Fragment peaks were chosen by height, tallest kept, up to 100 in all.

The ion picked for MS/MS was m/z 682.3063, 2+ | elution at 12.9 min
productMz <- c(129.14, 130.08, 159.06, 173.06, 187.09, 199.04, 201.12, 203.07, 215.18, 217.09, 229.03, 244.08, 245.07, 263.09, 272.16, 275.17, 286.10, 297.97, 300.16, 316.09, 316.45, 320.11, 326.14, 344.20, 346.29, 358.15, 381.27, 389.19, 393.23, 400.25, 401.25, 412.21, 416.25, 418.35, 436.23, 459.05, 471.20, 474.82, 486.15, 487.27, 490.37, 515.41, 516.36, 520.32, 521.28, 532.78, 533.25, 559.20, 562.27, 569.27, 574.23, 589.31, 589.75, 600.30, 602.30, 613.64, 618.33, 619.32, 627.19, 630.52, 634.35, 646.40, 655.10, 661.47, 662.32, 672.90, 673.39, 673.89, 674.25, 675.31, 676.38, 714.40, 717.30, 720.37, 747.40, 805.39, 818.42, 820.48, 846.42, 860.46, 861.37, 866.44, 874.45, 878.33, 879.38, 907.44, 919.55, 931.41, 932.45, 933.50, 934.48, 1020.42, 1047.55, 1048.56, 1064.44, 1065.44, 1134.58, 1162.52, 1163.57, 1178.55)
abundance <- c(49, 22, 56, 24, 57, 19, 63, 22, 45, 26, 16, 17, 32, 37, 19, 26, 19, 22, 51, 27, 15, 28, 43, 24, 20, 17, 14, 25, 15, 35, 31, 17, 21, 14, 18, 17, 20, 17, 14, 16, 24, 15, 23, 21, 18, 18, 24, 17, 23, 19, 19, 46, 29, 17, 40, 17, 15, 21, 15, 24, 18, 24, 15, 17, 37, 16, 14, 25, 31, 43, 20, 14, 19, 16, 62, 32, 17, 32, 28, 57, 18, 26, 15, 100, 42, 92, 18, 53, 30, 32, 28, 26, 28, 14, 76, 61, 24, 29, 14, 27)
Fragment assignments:
275.17 → y2
634.35 → y5
878.33 → y7
1064.44 → y8
532.78 → y8++
589.31 → y9++
187.09 → b2
300.16 → b3
486.15 → b4
129.14 → y1-H2O
272.16 → a3
673.39 → prec-H2O++
879.38 → y7 M+1
1065.44 → y8 M+1
Ranked matches:
* GELWDEDEDKK (0.99)
Modified residues: none
Molecular formula: C58H86N14O24
Mass error: +3.0 ppm
Intensity explained: 21%
Bonds covered: 5 of 10
Organism: Nitrosopumilus maritimus
Neutral mass: 1362.598 Da

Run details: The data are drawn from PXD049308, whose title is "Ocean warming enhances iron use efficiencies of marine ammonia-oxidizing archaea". Species: Nitrosopumilus maritimus SCM1. Sample conditions: strain: SCM1; material: whole cells; medium: trace metal clean medium with 1 mM ammonia. Digestion protease: trypsin. MS instrument: Orbitrap Fusion. The fragment scans are low resolution (about ±0.5 m/z).